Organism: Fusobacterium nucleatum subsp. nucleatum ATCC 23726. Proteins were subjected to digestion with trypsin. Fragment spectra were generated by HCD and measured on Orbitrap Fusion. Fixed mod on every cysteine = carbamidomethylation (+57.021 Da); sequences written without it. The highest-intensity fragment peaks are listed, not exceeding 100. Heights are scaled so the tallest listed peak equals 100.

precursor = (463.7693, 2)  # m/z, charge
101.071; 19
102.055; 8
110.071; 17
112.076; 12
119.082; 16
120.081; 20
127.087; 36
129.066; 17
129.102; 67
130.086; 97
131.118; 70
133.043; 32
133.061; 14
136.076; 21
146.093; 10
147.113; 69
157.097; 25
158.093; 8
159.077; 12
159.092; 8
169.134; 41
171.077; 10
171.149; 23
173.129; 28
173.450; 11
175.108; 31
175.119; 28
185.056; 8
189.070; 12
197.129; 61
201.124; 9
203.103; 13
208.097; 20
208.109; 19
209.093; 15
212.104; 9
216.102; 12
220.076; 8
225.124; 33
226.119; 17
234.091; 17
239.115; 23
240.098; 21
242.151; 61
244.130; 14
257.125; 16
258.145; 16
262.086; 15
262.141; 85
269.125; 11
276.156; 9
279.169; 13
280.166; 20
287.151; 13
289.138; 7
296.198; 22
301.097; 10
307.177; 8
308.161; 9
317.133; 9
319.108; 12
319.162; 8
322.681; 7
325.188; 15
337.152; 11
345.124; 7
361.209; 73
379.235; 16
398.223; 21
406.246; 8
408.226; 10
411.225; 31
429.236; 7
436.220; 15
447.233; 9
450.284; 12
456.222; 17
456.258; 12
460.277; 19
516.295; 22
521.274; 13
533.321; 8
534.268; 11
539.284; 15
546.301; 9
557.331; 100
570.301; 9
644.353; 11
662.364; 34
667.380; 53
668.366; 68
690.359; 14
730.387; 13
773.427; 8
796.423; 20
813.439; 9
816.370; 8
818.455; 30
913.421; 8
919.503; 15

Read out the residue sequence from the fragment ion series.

The precursor sits at m/z 463.7693 with charge 2+, so the neutral mass is 925.524 Da.

We read the y series from the C-terminus, starting from water plus a proton (19.018):
y1 147.113: +128.095 = K
y2 262.141: +115.028 = D
y3 361.209: +99.068 = V
y4 460.277: +99.068 = V
y5 557.331: +97.054 = P
The last y ion falls 369.20 short of MH+, which corresponds to a gap, not read here

Together the steps give <gap 369.20>PVVDK, with each open stretch written as its mass.

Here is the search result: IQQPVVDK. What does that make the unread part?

- IQQ: calculated 369.201, observed 369.20
Total: 925.523 Da calculated, 925.524 Da from the precursor.

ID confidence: almost certain
What each peak is: {"Imm-Q": 101.07, "y1-H2O": 129.10, "y1-NH3": 130.09, "y1": 147.11, "b2-NH3": 225.12, "b2": 242.15, "y2-H2O": 244.13, "y2": 262.14, "y5²⁺": 279.17, "internal-PVV": 296.20, "internal-QPV": 325.19, "y3": 361.21, "y7-H2O²⁺": 398.22, "internal-PVVD": 411.23, "y4": 460.28, "y5": 557.33, "y6-H2O": 667.38, "y6-NH3": 668.37, "y7-NH3": 796.42}